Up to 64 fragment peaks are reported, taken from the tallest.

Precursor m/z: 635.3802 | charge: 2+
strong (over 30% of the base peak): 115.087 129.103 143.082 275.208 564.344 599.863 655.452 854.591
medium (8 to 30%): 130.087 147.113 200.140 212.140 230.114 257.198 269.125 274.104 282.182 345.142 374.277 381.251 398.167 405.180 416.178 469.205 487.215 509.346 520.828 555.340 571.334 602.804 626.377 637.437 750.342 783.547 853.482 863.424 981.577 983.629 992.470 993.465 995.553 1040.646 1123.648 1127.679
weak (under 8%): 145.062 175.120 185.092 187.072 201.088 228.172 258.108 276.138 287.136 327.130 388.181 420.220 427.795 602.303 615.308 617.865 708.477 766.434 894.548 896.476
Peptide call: AASGEAKPK(prop)VKK
Confidence: high
Other possibilities: -
Precursor mass error: +0.5 ppm | Explained intensity: 83% | Cleavages seen: 10 of 11 | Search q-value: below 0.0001 | From protein: Histone H1.2 (H1-2, P16403) | Residues: 111-122 | Residues the ladder does not order: P8-K9
Fragment ions:
564.344  y10^2+
655.452  y5
129.103  y1-H2O
143.082  b2
115.087  a2
854.591  y7
599.863  y11^2+
275.208  y2
147.113  y1
626.377  parent-H2O^2+
1127.679  y10
783.547  y6
520.828  y9^2+
995.553  b10
1040.646  y9
416.178  b5
509.346  internal KPK(prop)V
345.142  internal ASGE
274.104  internal SGE
381.251  internal PK(prop)V
487.215  b6
555.340  y10-H2O^2+
130.087  y1-NH3
282.182  internal PK(prop)
230.114  b3
200.140  internal AK
398.167  b5-H2O
983.629  y8
269.125  b4-H2O
374.277  y3
469.205  b6-H2O
257.198  y2-H2O
1123.648  b11
427.795  y7^2+
258.108  internal GEA
388.181  a5
615.308  b7
145.062  internal SG
201.088  internal EA
187.072  internal GE
287.136  b4
228.172  internal VK

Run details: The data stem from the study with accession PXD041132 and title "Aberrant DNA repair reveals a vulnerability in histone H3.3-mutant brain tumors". In terms of species, the sample is from Homo sapiens. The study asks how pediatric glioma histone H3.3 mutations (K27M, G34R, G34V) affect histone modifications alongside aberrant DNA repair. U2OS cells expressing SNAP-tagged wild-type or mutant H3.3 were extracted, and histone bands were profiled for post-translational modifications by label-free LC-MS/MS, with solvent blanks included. Recorded for this sample: strain: U2OS; material: cells (histone gel bands from total extract). The peptides result from digestion with trypsin. Measured on Q Exactive HF (HCD).